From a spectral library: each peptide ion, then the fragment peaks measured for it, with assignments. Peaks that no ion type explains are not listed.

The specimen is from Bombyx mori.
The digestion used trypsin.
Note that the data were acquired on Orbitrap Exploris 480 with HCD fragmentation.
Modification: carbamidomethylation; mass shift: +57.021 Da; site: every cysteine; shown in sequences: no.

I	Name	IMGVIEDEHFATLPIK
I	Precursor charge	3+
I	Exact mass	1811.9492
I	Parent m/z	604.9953
m/z	intensity (%)	assignment
217.138	100	a2
357.252	54	y3
245.133	21	b2
1299.667	18	y11
789.493	17	y7
302.156	16	b3
642.427	13	y6
785.425	12	y14++ iso1
707.386	12	y12++ iso1
1170.629	11	y10
706.878	11	y12++
260.199	9	y2
784.920	9	y14++
Probability correct: 99%

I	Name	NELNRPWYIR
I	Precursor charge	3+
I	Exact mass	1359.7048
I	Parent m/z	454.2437
m/z	intensity (%)	assignment
159.093	100	immonium W
175.120	68	y1
734.405	60	y5
451.271	56	y3
216.099	54	a2
559.326	49	y8++
502.778	48	y7++
288.205	22	y2
244.095	21	b2
226.084	13	b2-H2O
Probability correct: 99%

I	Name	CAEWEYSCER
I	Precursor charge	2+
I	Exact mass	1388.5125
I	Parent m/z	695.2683
m/z	intensity (%)	assignment
204.081	100	a2
1029.417	95	y7
843.336	83	y6
232.077	78	b2
361.120	77	b3
714.293	75	y5
1158.462	67	y8
551.228	37	y4
175.120	25	y1
159.093	19	immonium W
1140.452	17	y8-H2O
1229.500	15	y9
464.194	12	y3
825.324	10	y6-H2O
333.127	8	a3
343.108	8	b3-H2O
304.166	6	y2
201.088	6	int(AE)
Probability correct: 99%